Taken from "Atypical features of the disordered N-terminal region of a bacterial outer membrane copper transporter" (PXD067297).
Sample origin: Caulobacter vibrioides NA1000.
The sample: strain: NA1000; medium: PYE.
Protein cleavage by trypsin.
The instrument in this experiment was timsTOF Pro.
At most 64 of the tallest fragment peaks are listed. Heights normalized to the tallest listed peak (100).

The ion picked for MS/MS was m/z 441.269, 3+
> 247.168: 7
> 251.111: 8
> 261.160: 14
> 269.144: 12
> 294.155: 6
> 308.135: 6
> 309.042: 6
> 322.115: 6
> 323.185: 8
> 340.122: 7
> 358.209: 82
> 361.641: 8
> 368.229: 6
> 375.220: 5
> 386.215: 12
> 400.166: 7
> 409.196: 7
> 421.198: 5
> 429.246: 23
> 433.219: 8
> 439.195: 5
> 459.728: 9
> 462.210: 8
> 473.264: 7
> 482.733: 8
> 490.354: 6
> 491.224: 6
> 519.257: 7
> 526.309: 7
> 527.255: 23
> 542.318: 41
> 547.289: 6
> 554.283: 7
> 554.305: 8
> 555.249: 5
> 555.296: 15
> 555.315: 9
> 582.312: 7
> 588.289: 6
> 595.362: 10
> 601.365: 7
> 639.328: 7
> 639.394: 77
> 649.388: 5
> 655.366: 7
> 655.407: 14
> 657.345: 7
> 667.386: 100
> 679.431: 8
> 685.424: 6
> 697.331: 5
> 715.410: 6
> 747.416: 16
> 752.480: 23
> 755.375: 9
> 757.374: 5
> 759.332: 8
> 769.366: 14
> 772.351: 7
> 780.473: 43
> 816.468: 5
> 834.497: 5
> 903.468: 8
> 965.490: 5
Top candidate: TQRPALILAPNK - very strong
Modified residues: none
Formula: C59H104N18O16
Calculated monoisotopic mass: 1320.7878 Da
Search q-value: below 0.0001
Protein match: UvrABC system protein B (uvrB, A0A0H3CCA9)
Protein's organism: Caulobacter vibrioides
Stretches of unproven order: T1-R3, P4-A5, P10-K12
Marked peaks: {"358.209": "y3+", "429.246": "y4+", "386.215": "b3+", "554.305": "b5+", "667.386": "b6+", "780.473": "b7+", "269.144": "b5-NH3++", "526.309": "a5+", "639.394": "a6+", "752.480": "a7+"}